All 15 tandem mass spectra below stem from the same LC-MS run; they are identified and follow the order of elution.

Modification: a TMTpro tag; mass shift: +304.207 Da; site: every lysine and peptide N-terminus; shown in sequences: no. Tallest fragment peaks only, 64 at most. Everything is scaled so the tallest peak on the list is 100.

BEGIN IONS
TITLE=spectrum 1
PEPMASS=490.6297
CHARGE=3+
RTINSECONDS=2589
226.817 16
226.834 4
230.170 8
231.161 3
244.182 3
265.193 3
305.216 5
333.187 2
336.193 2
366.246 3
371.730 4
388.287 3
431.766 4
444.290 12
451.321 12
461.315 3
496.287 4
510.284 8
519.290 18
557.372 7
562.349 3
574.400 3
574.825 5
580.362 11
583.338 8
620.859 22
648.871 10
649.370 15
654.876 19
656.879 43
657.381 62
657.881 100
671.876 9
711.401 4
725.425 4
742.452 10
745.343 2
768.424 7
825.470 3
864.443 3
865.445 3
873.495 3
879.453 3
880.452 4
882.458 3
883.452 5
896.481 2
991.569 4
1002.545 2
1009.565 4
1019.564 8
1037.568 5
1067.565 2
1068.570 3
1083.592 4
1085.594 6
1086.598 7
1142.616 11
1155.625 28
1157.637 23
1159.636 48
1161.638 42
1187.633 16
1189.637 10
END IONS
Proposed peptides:
* RIQGMEK - probable
Matched peaks: 451.321 = y1+, 580.362 = y2+, 711.401 = y3+, 768.424 = y4+, 896.481 = y5+, 1009.565 = y6+, 461.315 = b1+, 231.161 = b1++, 574.400 = b2+, 1019.564 = b6+, 510.284 = b6++, 562.349 = y2-H2O+, 879.453 = y5-NH3+, 496.287 = y6-H2O++, 557.372 = b2-NH3+, 742.452 = b4-NH3+, 371.730 = b4-NH3++, 873.495 = b5-NH3+, 1002.545 = b6-NH3+, 991.569 = a6+, 305.216 = intact tag

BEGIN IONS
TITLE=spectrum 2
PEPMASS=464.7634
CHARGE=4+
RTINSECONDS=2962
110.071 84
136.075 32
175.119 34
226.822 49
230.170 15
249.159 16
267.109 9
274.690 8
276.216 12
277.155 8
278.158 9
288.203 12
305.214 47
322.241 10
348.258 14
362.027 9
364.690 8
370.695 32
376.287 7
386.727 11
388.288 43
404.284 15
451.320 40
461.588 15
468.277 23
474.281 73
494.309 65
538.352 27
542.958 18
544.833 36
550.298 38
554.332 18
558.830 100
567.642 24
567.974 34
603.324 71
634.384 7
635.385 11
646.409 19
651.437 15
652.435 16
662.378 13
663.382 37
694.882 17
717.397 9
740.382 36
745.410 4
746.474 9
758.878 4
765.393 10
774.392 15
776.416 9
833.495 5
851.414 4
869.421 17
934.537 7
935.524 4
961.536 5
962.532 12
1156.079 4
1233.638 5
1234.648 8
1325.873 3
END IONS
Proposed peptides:
* YSKEHEWLR - secure
Matched peaks: 175.119 = y1+, 288.203 = y2+, 474.281 = y3+, 603.324 = y4+, 740.382 = y5+, 370.695 = y5++, 869.421 = y6+, 694.882 = y8++, 468.277 = b1+, 494.309 = b3++, 558.830 = b4++, 461.588 = b6+++, 851.414 = y6-H2O+, 267.109 = int EH, 110.071 = imm H, 136.075 = imm Y, 305.214 = intact tag

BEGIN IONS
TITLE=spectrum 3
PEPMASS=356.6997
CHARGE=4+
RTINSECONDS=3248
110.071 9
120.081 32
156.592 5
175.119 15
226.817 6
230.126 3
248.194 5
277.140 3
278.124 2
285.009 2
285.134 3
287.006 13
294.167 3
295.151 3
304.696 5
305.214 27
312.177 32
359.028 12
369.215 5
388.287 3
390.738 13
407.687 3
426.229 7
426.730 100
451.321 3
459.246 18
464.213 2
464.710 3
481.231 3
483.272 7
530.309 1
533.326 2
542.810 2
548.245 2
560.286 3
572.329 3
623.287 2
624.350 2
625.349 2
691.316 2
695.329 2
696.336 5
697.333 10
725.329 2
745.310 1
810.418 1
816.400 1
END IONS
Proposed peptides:
* FREDLFHR - secure
Matched peaks: 175.119 = y1+, 312.177 = y2+, 156.592 = y2++, 459.246 = y3+, 230.126 = y3++, 572.329 = y4+, 816.400 = y6+, 304.696 = b2++, 369.215 = b3++, 426.730 = b4++, 483.272 = b5++, 294.167 = y2-H2O+, 295.151 = y2-NH3+, 285.134 = int FH, 110.071 = imm H, 120.081 = imm F, 305.214 = intact tag

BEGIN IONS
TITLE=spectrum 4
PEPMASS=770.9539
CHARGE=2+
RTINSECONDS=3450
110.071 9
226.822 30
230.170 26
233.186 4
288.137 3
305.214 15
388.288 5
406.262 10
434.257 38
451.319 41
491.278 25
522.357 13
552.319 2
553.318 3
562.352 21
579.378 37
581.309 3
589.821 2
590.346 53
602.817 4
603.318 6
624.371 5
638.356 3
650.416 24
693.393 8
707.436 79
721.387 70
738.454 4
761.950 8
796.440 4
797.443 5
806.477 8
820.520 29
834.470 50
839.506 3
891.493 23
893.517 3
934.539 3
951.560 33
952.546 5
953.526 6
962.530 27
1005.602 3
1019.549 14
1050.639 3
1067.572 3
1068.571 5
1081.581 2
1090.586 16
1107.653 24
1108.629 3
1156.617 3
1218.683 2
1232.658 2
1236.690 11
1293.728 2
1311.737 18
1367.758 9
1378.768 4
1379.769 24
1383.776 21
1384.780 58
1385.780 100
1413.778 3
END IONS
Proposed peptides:
* EGVMIGAGAK - secure
Matched peaks: 451.319 = y1+, 522.357 = y2+, 579.378 = y3+, 650.416 = y4+, 707.436 = y5+, 820.520 = y6+, 951.560 = y7+, 1050.639 = y8+, 1107.653 = y9+, 434.257 = b1+, 491.278 = b2+, 590.346 = b3+, 721.387 = b4+, 834.470 = b5+, 891.493 = b6+, 962.530 = b7+, 1019.549 = b8+, 1090.586 = b9+, 934.539 = y7-NH3+, 406.262 = a1+, 562.352 = a3+, 693.393 = a4+, 806.477 = a5+, 761.950 = parent-H2O++, 288.137 = int GVM, 305.214 = intact tag

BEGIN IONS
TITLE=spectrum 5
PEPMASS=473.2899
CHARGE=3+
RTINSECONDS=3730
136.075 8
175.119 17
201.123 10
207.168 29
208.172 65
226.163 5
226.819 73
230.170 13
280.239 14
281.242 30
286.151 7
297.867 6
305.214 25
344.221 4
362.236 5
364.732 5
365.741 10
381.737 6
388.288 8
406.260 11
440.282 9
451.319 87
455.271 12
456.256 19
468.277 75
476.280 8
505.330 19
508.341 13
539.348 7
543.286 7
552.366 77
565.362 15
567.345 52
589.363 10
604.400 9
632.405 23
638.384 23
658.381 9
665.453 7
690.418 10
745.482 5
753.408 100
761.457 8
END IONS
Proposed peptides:
* YVADLTK - secure
Matched peaks: 451.319 = y1+, 226.163 = y1++, 552.366 = y2+, 665.453 = y3+, 468.277 = b1+, 567.345 = b2+, 638.384 = b3+, 753.408 = b4+, 381.737 = y4-H2O++, 440.282 = a1+, 539.348 = a2+, 136.075 = imm Y, 305.214 = intact tag

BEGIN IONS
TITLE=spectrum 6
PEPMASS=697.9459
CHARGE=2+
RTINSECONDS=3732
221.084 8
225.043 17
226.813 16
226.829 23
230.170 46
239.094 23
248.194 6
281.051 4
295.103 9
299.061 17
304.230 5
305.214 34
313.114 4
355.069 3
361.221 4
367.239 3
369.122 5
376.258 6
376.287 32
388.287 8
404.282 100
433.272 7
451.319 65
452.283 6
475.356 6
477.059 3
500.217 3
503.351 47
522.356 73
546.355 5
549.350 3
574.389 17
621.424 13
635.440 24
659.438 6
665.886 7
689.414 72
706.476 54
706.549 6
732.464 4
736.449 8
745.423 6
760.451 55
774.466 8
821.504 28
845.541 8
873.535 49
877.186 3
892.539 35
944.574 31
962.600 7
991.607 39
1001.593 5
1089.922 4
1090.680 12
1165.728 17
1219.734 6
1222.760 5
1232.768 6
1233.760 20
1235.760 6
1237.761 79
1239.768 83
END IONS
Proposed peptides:
* VVADAIAK - secure
Matched peaks: 451.319 = y1+, 522.356 = y2+, 635.440 = y3+, 706.476 = y4+, 821.504 = y5+, 892.539 = y6+, 991.607 = y7+, 404.282 = b1+, 503.351 = b2+, 574.389 = b3+, 689.414 = b4+, 760.451 = b5+, 873.535 = b6+, 944.574 = b7+, 376.287 = a1+, 475.356 = a2+, 845.541 = a6+, 305.214 = intact tag

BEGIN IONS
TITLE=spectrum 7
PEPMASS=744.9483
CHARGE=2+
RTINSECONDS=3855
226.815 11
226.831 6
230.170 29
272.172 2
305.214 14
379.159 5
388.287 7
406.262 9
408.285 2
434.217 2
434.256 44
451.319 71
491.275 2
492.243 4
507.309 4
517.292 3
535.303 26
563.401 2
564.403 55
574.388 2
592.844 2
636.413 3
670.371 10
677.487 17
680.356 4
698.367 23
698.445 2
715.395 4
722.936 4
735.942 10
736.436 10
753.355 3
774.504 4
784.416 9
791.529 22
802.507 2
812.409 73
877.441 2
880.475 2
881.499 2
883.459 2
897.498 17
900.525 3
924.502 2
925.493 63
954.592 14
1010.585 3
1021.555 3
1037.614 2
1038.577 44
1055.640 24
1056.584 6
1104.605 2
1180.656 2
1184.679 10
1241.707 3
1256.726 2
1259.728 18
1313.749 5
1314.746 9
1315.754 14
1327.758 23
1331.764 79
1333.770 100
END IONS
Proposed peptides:
* ETYNILK - secure
Matched peaks: 451.319 = y1+, 564.403 = y2+, 677.487 = y3+, 791.529 = y4+, 954.592 = y5+, 1055.640 = y6+, 434.256 = b1+, 535.303 = b2+, 698.367 = b3+, 812.409 = b4+, 925.493 = b5+, 1038.577 = b6+, 774.504 = y4-NH3+, 517.292 = b2-H2O+, 680.356 = b3-H2O+, 1021.555 = b6-NH3+, 406.262 = a1+, 507.309 = a2+, 670.371 = a3+, 784.416 = a4+, 897.498 = a5+, 1010.585 = a6+, 735.942 = parent-H2O++, 736.436 = parent-NH3++, 379.159 = int TYN, 492.243 = int TYNI, 305.214 = intact tag

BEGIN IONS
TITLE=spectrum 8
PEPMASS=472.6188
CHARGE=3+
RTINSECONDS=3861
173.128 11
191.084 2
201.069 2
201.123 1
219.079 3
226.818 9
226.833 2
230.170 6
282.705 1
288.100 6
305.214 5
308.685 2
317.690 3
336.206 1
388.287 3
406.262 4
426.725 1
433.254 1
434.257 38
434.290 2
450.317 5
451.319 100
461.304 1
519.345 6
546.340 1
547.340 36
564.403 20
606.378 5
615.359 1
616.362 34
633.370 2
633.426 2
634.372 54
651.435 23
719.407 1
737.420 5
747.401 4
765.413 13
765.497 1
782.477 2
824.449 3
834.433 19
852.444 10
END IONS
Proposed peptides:
* EISMSIK - secure
Matched peaks: 451.319 = y1+, 564.403 = y2+, 282.705 = y2++, 651.435 = y3+, 782.477 = y4+, 434.257 = b1+, 547.340 = b2+, 634.372 = b3+, 765.413 = b4+, 852.444 = b5+, 434.290 = y1-NH3+, 633.426 = y3-H2O+, 616.362 = b3-H2O+, 747.401 = b4-H2O+, 834.433 = b5-H2O+, 406.262 = a1+, 519.345 = a2+, 606.378 = a3+, 737.420 = a4+, 824.449 = a5+, 173.128 = int IS-CO, 191.084 = int SM-CO, 201.069 = int SM-H2O, 201.123 = int IS, 219.079 = int SM, 305.214 = intact tag

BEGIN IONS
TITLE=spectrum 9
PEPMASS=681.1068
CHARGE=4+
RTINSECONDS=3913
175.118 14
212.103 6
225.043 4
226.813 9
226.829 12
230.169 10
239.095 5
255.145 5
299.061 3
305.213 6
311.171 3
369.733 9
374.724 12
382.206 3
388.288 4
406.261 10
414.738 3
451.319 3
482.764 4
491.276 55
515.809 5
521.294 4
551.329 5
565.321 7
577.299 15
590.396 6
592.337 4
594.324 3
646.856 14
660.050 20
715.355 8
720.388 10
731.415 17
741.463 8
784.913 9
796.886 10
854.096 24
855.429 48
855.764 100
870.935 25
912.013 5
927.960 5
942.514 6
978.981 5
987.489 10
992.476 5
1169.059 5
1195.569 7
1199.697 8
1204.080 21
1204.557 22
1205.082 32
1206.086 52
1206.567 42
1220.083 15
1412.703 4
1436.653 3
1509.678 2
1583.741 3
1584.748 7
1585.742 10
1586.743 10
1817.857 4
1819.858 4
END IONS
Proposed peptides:
* TWRPNVAYFEGDNEMKR - secure
Matched peaks: 175.118 = y1+, 369.733 = y3++, 491.276 = y5++, 577.299 = y7++, 715.355 = y9++, 796.886 = y10++, 987.489 = y14++, 406.261 = b1+, 592.337 = b2+, 374.724 = b3++, 565.321 = b7++, 646.856 = b8++, 720.388 = b9++, 784.913 = b10++, 870.935 = b12++, 927.960 = b13++, 992.476 = b14++, 590.396 = y2-NH3+, 482.764 = y5-NH3++, 978.981 = y14-NH3++, 731.415 = b3-NH3+, 414.738 = b4-NH3++, 942.514 = b5-NH3+, 521.294 = b6-NH3++, 311.171 = int PNV, 382.206 = int PNVA, 305.213 = intact tag

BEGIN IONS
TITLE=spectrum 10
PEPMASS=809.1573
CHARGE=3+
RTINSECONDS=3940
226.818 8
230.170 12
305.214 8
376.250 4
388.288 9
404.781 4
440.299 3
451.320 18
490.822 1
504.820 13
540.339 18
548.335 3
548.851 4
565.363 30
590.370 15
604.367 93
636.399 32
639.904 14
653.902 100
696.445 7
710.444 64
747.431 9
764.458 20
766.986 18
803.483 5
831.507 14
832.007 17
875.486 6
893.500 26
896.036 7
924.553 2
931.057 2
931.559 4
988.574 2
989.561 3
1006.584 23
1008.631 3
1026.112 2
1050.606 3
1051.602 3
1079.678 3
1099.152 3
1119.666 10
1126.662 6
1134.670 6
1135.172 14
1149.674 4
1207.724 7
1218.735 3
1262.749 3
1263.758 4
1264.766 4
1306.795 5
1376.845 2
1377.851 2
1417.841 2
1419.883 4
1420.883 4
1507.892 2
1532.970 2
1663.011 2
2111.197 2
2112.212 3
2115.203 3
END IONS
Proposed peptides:
* AKAEAQVIIEQANK - secure
Matched peaks: 451.320 = y1+, 565.363 = y2+, 636.399 = y3+, 764.458 = y4+, 893.500 = y5+, 1006.584 = y6+, 1119.666 = y7+, 1218.735 = y8+, 1417.841 = y10+, 376.250 = b1+, 404.781 = b2++, 440.299 = b3++, 1008.631 = b4+, 504.820 = b4++, 1079.678 = b5+, 540.339 = b5++, 1207.724 = b6+, 604.367 = b6++, 1306.795 = b7+, 653.902 = b7++, 1419.883 = b8+, 710.444 = b8++, 1532.970 = b9+, 766.986 = b9++, 831.507 = b10++, 931.057 = b12++, 548.335 = y2-NH3+, 747.431 = y4-NH3+, 875.486 = y5-H2O+, 988.574 = y6-H2O+, 989.561 = y6-NH3+, 803.483 = parent-NH3+++, 305.214 = intact tag, 832.007 = b10++ M+1, 1420.883 = b8+ M+1

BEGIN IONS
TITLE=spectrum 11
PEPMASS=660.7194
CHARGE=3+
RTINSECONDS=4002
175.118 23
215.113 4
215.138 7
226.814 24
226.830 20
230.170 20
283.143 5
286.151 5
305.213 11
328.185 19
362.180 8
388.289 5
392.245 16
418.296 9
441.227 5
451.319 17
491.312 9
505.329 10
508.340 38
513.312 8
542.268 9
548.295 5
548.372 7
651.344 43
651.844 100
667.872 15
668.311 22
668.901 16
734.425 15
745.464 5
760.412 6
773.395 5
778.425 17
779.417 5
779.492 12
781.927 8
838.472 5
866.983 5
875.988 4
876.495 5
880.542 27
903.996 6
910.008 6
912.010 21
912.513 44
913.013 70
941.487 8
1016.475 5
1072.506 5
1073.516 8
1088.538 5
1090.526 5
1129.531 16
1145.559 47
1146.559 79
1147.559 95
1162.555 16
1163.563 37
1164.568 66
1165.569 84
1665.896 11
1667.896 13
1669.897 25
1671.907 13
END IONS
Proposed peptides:
* LLDKEEMPLQR - probable
Matched peaks: 175.118 = y1+, 513.312 = y4+, 773.395 = y6+, 667.872 = y8++, 781.927 = y10++, 418.296 = b1+, 668.901 = b6++, 734.425 = b7++, 286.151 = y2-NH3+, 305.213 = intact tag

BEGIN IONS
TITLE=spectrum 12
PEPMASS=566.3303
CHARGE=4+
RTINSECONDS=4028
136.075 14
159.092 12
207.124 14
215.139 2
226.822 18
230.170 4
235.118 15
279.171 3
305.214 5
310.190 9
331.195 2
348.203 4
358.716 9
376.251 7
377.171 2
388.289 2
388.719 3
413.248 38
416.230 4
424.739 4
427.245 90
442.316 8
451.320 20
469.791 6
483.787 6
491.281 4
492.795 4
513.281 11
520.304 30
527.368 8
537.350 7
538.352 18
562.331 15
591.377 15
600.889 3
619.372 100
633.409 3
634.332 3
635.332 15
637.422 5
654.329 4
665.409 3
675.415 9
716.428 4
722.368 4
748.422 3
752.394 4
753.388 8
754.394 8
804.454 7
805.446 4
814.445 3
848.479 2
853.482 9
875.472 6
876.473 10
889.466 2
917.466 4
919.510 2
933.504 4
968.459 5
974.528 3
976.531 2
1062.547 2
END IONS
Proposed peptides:
* AWLEEEM[+15.9949]GIKK - probable
Matched peaks: 451.320 = y1+, 442.316 = y2++, 527.368 = y4++, 600.889 = y5++, 665.409 = y6++, 376.251 = b1+, 562.331 = b2+, 675.415 = b3+, 804.454 = b4+, 933.504 = b5+, 1062.547 = b6+, 633.409 = y6-CH4SO++, 159.092 = imm W, 305.214 = intact tag
Probably mixed in: DSQIGAWVSK (3+, m/z 566.99): 538.352 = y2+, 635.332 = b3+, 637.422 = y3+, 748.422 = b4+, 876.473 = b6+

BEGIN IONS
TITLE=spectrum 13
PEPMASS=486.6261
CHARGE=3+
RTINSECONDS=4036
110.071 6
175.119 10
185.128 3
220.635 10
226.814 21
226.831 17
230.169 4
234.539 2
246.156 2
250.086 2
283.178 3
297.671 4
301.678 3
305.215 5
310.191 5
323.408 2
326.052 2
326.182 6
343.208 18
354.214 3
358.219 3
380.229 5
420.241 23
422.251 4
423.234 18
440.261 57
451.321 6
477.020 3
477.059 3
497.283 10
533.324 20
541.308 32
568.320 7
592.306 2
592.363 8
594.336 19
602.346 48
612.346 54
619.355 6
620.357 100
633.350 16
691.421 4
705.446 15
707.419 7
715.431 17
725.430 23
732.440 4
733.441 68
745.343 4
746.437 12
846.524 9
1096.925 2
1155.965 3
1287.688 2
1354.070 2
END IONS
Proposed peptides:
* DLSIIATPPAR - secure
Matched peaks: 175.119 = y1+, 246.156 = y2+, 343.208 = y3+, 440.261 = y4+, 220.635 = y4++, 541.308 = y5+, 612.346 = y6+, 725.430 = y7+, 420.241 = b1+, 533.324 = b2+, 620.357 = b3+, 733.441 = b4+, 846.524 = b5+, 326.182 = y3-NH3+, 422.251 = y4-H2O+, 423.234 = y4-NH3+, 594.336 = y6-H2O+, 297.671 = y6-H2O++, 707.419 = y7-H2O+, 354.214 = y7-H2O++, 602.346 = b3-H2O+, 715.431 = b4-H2O+, 592.363 = a3+, 705.446 = a4+, 185.128 = int IA, 305.215 = intact tag

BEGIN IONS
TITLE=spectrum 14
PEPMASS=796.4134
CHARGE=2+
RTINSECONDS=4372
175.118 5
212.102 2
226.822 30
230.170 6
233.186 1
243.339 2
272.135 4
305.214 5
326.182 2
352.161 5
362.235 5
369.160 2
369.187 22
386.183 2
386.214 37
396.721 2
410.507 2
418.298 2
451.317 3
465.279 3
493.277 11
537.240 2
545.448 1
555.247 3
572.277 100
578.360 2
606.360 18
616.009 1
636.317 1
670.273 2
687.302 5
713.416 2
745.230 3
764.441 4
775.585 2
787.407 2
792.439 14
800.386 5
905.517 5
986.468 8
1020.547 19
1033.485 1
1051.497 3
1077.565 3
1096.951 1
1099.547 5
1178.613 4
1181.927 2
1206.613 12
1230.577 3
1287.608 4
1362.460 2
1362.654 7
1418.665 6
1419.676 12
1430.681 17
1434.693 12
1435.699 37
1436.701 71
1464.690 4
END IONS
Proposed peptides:
* GMLWIDGEPNR - secure
Matched peaks: 175.118 = y1+, 386.214 = y3+, 572.277 = y5+, 687.302 = y6+, 800.386 = y7+, 986.468 = y8+, 1099.547 = y9+, 1230.577 = y10+, 362.235 = b1+, 493.277 = b2+, 606.360 = b3+, 792.439 = b4+, 905.517 = b5+, 1020.547 = b6+, 1077.565 = b7+, 1206.613 = b8+, 272.135 = y2-NH3+, 369.187 = y3-NH3+, 555.247 = y5-NH3+, 670.273 = y6-NH3+, 465.279 = a2+, 578.360 = a3+, 764.441 = a4+, 1178.613 = a8+, 787.407 = parent-H2O++, 212.102 = int PN, 305.214 = intact tag

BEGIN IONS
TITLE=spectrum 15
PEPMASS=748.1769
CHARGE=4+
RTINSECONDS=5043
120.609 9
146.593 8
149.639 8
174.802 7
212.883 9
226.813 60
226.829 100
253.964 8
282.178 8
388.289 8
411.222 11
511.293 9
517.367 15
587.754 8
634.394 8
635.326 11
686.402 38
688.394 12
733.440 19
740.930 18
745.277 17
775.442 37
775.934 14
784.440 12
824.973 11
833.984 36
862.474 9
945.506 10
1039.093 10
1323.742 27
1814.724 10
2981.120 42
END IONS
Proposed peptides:
* LVTDEGEKSVPLAEVQPGMLLR - probable
Matched peaks: 686.402 = y6+, 1323.742 = y12+, 517.367 = b2+, 733.440 = b4+, 862.474 = b5+, 740.930 = b8++, 784.440 = b9++, 833.984 = b10++, 1039.093 = b14++, 775.442 = b9-H2O++, 775.934 = b9-NH3++, 824.973 = b10-H2O++, 411.222 = int PLAE

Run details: Proteolytic enzyme: trypsin. The instrument was Orbitrap Fusion Lumos.